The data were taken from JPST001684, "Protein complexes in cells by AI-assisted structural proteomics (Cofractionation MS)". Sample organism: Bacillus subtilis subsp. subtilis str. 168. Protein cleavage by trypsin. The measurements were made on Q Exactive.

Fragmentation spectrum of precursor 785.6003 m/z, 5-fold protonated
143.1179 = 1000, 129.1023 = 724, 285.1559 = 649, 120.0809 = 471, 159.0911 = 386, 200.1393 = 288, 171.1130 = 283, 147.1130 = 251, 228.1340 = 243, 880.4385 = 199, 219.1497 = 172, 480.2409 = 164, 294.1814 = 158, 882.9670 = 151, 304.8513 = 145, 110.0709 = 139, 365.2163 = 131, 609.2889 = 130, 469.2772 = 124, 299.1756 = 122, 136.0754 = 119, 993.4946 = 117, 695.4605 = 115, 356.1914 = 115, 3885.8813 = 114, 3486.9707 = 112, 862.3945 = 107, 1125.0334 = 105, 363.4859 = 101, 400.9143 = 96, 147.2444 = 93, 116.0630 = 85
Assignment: GINLAPSKYEAWFITTAHTEQDIKDTLTAVEDAFK
Reliability: 0.90
Calculated mass: 3922.9629 Da | Bond coverage: 9 of 34 | Protein match: Glutamate-1-semialdehyde 2,1-aminomutase 2 (gsaB, P71084) | Protein positions: 391-425
What each peak is:
y1 147.11
y2 294.18
y3 365.22
y4 480.24
y5 609.29
y8 880.44
b2 171.11
b3 285.16
b5 469.28
y1-H2O 129.10
a2 143.12
internal IN-CO 200.14
internal IN 228.13
immonium H 110.07
immonium F 120.08
immonium Y 136.08
immonium W 159.09